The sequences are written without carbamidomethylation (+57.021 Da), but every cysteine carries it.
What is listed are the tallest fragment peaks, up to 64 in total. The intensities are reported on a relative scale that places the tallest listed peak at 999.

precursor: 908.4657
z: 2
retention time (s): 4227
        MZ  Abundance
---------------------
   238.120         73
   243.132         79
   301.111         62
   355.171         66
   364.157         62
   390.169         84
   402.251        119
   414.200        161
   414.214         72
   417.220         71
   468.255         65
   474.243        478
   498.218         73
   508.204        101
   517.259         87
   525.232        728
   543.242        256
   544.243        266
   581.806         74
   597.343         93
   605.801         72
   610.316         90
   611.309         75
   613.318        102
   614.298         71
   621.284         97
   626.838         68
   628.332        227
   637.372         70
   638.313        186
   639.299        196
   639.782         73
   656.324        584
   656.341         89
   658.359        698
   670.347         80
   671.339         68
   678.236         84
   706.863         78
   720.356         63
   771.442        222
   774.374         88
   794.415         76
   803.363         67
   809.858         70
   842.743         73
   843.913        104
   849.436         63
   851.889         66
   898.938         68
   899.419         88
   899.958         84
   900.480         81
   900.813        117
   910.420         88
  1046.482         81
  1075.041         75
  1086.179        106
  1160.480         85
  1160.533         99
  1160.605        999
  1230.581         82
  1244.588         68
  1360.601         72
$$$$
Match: unassigned
Measured neutral mass: 1814.917 Da

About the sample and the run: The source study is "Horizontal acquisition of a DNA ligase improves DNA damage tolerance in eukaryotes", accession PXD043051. The sample is from Adineta vaga. The sample: material: whole animal soluble protein extract. The proteins were cleaved with trypsin. Data were collected on timsTOF Pro.